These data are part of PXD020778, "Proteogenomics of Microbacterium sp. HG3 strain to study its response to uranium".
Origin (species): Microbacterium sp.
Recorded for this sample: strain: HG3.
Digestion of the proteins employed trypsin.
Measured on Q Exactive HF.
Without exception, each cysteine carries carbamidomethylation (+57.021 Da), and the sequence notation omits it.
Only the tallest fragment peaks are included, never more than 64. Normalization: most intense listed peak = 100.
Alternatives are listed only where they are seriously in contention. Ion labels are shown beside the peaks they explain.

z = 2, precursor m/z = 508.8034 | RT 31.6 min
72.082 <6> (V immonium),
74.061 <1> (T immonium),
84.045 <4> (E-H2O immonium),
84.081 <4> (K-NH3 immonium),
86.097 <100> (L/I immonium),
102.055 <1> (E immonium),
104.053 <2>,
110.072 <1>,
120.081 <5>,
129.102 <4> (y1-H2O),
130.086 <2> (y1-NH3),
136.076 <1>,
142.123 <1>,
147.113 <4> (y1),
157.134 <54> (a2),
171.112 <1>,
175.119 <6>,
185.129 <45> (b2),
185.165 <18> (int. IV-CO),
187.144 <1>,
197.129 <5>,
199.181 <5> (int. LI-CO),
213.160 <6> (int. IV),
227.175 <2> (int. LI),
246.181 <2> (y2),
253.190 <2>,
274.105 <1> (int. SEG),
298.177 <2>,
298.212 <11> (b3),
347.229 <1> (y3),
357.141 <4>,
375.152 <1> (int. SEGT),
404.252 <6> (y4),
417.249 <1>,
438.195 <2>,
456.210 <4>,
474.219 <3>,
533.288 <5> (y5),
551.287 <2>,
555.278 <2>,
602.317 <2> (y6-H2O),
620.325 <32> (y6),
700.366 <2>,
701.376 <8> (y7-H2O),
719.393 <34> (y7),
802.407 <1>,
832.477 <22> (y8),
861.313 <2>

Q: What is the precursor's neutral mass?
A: From (m/z − 1.00728) × 2 we get 1015.592 Da.

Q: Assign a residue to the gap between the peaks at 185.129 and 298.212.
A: The residue matching the gap of 113.083 is leucine or isoleucine (L/I), residue mass 113.084.

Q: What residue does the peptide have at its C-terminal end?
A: Lysine (K)

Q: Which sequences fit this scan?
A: ALIVSEGTVK
Assignment confidence: 99%
Other contenders: none